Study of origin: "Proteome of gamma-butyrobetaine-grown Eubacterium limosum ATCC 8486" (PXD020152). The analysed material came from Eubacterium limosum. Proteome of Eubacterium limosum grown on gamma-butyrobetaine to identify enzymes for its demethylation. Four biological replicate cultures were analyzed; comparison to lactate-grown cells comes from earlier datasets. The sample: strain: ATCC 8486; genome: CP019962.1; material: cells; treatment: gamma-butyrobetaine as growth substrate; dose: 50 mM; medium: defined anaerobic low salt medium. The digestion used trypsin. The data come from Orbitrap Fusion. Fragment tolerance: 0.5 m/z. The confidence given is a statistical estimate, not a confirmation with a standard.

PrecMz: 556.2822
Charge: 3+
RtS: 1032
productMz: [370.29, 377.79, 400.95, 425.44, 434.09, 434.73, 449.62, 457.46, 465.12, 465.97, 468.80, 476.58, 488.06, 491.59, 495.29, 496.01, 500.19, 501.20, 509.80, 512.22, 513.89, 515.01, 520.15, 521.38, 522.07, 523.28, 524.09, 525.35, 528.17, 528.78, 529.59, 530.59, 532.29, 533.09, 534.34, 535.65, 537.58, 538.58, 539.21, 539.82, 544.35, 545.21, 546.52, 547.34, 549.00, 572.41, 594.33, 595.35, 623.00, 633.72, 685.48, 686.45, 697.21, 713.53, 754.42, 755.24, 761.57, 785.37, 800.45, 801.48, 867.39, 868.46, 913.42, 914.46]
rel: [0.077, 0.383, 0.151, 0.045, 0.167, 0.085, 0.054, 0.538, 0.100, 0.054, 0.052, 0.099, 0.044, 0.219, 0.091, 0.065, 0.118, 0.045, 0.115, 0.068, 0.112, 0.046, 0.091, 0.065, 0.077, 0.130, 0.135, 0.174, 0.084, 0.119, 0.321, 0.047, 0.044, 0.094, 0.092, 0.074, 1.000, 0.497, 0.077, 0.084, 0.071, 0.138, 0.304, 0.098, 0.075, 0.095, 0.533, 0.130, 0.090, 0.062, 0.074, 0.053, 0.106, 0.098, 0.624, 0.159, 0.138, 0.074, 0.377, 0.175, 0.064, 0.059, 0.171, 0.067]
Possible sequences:
1. KLQMALDIC(cam)GNFEK - 0.99
Chemical formula: C72H119N19O22S2
Error: +1.8 ppm
Explained intensity: 51%
Backbone bonds with an ion: 8 of 13
Observed mass: 1665.825 Da
Assignments: 370.29 -> b3, 377.79 -> y6++, 400.95 -> b7++, 434.09 -> y7++, 457.46 -> b8++, 537.58 -> b9++, 572.41 -> b5, 594.33 -> y5, 595.35 -> y5 M+1, 623.00 -> b11++, 685.48 -> b6, 713.53 -> y12++, 754.42 -> y6, 755.24 -> y6 M+1, 800.45 -> b7, 801.48 -> b7 M+1, 867.39 -> y7, 913.42 -> b8, 914.46 -> b8 M+1